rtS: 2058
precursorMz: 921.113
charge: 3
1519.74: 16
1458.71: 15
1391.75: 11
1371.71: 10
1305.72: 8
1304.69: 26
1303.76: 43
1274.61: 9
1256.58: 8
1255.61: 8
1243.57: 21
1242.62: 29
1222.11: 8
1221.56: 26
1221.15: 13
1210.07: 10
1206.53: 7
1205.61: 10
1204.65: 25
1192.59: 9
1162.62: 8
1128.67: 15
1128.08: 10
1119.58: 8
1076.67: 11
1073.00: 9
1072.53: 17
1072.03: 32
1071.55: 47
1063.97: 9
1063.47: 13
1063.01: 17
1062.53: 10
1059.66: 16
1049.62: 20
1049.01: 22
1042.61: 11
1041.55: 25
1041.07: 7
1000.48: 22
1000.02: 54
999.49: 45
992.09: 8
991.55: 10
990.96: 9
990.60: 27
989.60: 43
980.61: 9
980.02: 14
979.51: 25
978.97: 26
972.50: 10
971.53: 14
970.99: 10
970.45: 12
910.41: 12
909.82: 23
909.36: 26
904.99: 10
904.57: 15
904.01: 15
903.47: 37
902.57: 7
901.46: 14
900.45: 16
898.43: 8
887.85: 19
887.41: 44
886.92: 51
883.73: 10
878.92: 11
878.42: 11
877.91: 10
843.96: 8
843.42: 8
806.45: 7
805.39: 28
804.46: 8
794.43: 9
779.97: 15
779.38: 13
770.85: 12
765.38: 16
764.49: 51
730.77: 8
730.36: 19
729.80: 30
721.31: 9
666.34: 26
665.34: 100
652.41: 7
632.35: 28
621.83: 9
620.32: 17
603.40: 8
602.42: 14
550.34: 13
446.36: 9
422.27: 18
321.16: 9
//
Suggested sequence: LTEYLGQLASQVSESNNYVDQTSSK
Reliability: 99%
PTMs: none; Molecular formula: C117H185N31O46; Monoisotopic mass: 2760.3090 Da; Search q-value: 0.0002; From protein: Cell wall synthesis protein Wag31 (Blon_0803, B7GQ26); Position in protein: 433-457; Taxon: Bifidobacterium longum; Precursor neutral mass: 2760.317 Da; Order taken from the database: L1-Y4, G6-Q7, L8-A9, S15-N16, N17-Y18, S23-K25
Matched peaks:
m/z 321.16: y3
m/z 422.27: y4
m/z 550.34: y5
m/z 602.42: b5-H2O
m/z 620.32: b5
m/z 621.83: y11++
m/z 652.41: b12++
m/z 665.34: y6
m/z 666.34: y6 M+1
m/z 729.80: y13++
m/z 764.49: y7
m/z 765.38: y7 M+1
m/z 779.38: y14++
m/z 805.39: b7
m/z 806.45: b7 M+1
m/z 843.42: y15++
m/z 886.92: y16++
m/z 971.53: b9-H2O
m/z 972.50: b9-H2O M+1
m/z 978.97: y18++
m/z 989.60: b9
m/z 990.60: b9 M+1
m/z 999.49: b18++
m/z 1041.55: y9
m/z 1042.61: y9 M+1
m/z 1049.01: b19++
m/z 1071.55: y20++
m/z 1076.67: b10
m/z 1128.08: y21++
m/z 1204.65: b11
m/z 1205.61: b11 M+1
m/z 1221.15: b22++
m/z 1242.62: y11
m/z 1243.57: y11 M+1
m/z 1255.61: b23-H2O++
m/z 1303.76: b12
m/z 1304.69: b12 M+1
m/z 1371.71: y12
m/z 1458.71: y13
m/z 1519.74: b14

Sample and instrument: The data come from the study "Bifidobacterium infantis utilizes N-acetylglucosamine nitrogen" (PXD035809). Species listed for the study: Bifidobacterium longum subsp. infantis and Bifidobacterium longum subsp. infantis ATCC 15697 = JCM 1222 = DSM 20088. Recorded for this sample: strain: ATCC 15697 (UMA 272); material: cells; medium: modified MRS with L-cysteine 0.03% only; time: mid-exponential phase. The digest was prepared with trypsin. The mass spectrometer was Orbitrap Fusion. Fragment masses are of low resolution, good to about 0.5 m/z.